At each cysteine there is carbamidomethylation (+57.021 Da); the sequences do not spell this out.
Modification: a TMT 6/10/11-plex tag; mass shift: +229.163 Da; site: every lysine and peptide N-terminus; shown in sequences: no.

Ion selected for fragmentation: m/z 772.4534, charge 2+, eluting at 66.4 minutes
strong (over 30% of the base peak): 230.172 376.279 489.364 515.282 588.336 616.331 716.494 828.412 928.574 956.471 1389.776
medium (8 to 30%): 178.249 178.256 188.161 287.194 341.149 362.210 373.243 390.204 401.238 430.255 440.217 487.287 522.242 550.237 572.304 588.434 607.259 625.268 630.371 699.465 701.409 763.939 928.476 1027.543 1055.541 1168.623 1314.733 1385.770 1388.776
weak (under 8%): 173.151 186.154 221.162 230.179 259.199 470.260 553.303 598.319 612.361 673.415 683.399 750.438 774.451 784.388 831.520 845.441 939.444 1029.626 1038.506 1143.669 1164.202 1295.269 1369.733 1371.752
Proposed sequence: GNNTPDQVIK [0.99]
Elemental formula: C61[13C]8H116N16[15N]2O21; Calculated monoisotopic mass: 1542.8772 Da; Mass error: +9.8 ppm; Intensity explained: 68%; Cleavages seen: 9 of 9; Species: Desulfitobacterium hafniense; Order taken from the database: none
Peak identities: 230.172 [cleaved tag], 259.199 [a1], 287.194 [b1], 341.149 [int PDQ], 373.243 [a2], 376.279 [y1], 401.238 [b2], 440.217 [int PDQV], 487.287 [a3], 489.364 [y2], 515.282 [b3], 553.303 [int PDQVI], 588.336 [a4], 588.434 [y3], 598.319 [b4-H2O], 616.331 [b4], 699.465 [y4-NH3], 716.494 [y4], 763.939 [p-NH3 2+], 828.412 [b6], 831.520 [y5], 928.476 [a7], 928.574 [y6], 939.444 [b7-NH3], 956.471 [b7], 1027.543 [a8], 1029.626 [y7], 1038.506 [b8-NH3], 1055.541 [b8], 1143.669 [y8], 1168.623 [b9]

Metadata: The material is from Desulfitobacterium hafniense DCB-2. Sample details: strain: DCB-2; material: cells; extract: OFF-Gel peptide fraction; fraction: 05. Proteolytic enzyme: trypsin. Acquisition details: instrument Orbitrap Fusion Lumos, fragmentation HCD.